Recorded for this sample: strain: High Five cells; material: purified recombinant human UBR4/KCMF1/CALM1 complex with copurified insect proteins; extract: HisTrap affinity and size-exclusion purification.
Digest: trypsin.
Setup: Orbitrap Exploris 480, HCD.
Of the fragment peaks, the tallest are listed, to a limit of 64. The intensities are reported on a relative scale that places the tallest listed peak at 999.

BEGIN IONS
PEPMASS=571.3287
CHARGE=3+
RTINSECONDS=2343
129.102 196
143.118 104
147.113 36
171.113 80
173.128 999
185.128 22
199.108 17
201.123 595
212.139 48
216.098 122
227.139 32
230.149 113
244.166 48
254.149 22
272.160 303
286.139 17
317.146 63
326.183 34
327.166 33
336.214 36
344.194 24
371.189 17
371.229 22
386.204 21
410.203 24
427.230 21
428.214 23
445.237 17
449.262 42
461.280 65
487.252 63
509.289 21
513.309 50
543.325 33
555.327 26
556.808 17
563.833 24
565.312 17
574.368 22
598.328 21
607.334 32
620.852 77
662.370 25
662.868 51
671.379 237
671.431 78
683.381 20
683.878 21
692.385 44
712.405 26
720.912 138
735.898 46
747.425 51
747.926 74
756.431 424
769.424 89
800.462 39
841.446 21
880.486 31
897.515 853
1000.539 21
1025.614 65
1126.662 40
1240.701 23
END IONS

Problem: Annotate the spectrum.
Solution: 147.113 y1+ +K, 461.280 y4+ +ASR, 574.368 y5+ +I, 336.214 y6++ +P, 800.462 y7+ +E, 897.515 y8+ +P, 449.262 y8++, 1025.614 y9+ +K, 513.309 y9++, 1126.662 y10+ +T, 563.833 y10++, 1240.701 y11+ +N, 620.852 y11++, 671.379 y12++ +T, 720.912 y13++ +V, 756.431 y14++ +A, 201.123 b2+ +SL, 272.160 b3+ +A, 371.229 b4+ +V, 129.102 y1-H2O+, 880.486 y8-NH3+, 662.370 y12-H2O++, 662.868 y12-NH3++, 712.405 y13-NH3++, 747.425 y14-H2O++, 254.149 b3-H2O+, 173.128 a2+, 244.166 a3+, 143.118 int AV-CO, 171.113 int AV, 185.128 int LA, 212.139 int TK-H2O, 216.098 int TN, 230.149 int TK, 317.146 int TNT, 326.183 int NTK-H2O, 344.194 int NTK, 386.204 int AVTN, 445.237 int TNTK, 747.926 y14-H2O++ isotope

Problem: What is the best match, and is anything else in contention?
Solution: SLAVTNTKPEPIASRK 0.99

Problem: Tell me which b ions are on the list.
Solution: b2, b3 and b4.